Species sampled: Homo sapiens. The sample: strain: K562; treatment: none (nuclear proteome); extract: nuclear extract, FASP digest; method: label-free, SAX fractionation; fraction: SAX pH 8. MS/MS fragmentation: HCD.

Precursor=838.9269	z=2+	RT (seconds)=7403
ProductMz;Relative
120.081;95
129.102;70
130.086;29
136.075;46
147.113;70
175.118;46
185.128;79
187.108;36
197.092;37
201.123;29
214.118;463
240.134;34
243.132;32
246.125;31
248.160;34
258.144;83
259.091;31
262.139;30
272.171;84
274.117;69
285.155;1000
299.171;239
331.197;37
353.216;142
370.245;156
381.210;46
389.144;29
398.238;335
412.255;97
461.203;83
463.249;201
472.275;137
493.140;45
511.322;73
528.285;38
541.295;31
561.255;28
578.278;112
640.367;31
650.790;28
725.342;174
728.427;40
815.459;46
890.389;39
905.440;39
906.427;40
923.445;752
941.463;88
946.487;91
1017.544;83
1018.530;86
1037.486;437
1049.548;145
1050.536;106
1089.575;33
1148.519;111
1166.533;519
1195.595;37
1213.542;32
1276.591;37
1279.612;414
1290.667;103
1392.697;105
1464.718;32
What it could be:
1. VNALIENPTFDSQTK (high)
Calculated monoisotopic mass: 1675.8417 Da; Error: -1.5 ppm; Intensity explained: 74%; Backbone bonds with an ion: 11 of 14; Protein match: DNA topoisomerase 2-alpha (TOP2A, P11388); Precursor neutral mass: 1675.839 Da; Residues the ladder does not order: V1-N2, P8-T9, S12-Q13
Matched peaks: 120.081 -> imm. F; 129.102 -> y1-H2O+; 130.086 -> y1-NH3+; 147.113 -> y1+; 185.128 -> internal AL; 197.092 -> b2-NH3+; 214.118 -> b2+; 243.132 -> internal IE; 248.160 -> y2+; 285.155 -> b3+; 299.171 -> internal NAL; 370.245 -> a4+; 381.210 -> b4-NH3+; 398.238 -> b4+; 412.255 -> internal NALI; 461.203 -> internal PTFD; 463.249 -> y4+; 511.322 -> b5+; 561.255 -> y5-NH3+; 578.278 -> y5+; 640.367 -> b6+; 725.342 -> y6+; 905.440 -> y8-H2O+; 923.445 -> y8+; 1037.486 -> y9+; 1148.519 -> y10-H2O+; 1166.533 -> y10+; 1279.612 -> y11+; 1392.697 -> y12+